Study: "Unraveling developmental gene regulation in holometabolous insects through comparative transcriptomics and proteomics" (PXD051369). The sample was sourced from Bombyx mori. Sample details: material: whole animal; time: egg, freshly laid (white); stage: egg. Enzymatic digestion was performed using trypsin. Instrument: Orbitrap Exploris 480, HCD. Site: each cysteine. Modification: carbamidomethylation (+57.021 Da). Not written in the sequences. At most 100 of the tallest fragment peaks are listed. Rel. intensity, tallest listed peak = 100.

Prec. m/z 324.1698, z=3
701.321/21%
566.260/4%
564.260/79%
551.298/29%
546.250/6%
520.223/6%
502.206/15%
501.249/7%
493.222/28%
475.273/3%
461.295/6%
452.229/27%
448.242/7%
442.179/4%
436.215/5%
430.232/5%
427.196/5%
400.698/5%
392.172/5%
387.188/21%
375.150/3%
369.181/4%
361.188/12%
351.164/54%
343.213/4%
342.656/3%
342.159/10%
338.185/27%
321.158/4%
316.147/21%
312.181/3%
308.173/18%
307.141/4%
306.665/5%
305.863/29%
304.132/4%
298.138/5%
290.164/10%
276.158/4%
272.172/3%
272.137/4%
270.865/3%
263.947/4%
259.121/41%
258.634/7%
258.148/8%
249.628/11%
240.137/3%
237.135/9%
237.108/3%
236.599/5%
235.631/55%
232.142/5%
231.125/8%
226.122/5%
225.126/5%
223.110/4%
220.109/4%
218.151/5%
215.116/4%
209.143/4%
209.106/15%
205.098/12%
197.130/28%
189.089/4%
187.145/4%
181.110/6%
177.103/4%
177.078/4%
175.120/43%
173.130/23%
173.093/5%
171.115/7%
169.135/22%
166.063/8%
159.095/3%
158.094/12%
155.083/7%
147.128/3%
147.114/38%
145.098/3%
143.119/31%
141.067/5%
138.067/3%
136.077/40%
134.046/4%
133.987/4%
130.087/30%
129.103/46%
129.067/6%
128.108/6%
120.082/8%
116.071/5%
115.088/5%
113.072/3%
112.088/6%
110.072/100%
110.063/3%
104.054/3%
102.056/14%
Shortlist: {"VAVHATCGR": "secure"}
Modified residues: only the fixed ones
Monoisotopic mass: 969.4814 Da
Precursor error: +6.3 ppm
Share of listed intensity explained: 35%
Bond coverage: 8 of 8
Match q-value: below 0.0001
Protein: Gem-associated protein 5 (A0A8R2DLY2)
Position in protein: 509-517
Protein's organism: Bombyx mori
Order not shown by the fragments: none
Fragment assignments: Imm-H = 110.072, y5 = 564.260, y6^2+ = 351.164, y1 = 175.120, a2 = 143.119, y4 = 493.222, y6 = 701.321, internal-AVH = 308.173, y1-17 = 158.094, y6-18^2+ = 342.159, b6^2+ = 290.164, b2 = 171.115, Imm-R-17 = 112.088, y5-18 = 546.250, y2 = 232.142, y7^2+ = 400.698, y3 = 392.172, y8^2+ = 436.215, y2-17 = 215.116, y1-17 iso1 = 159.095, y3-17 = 375.150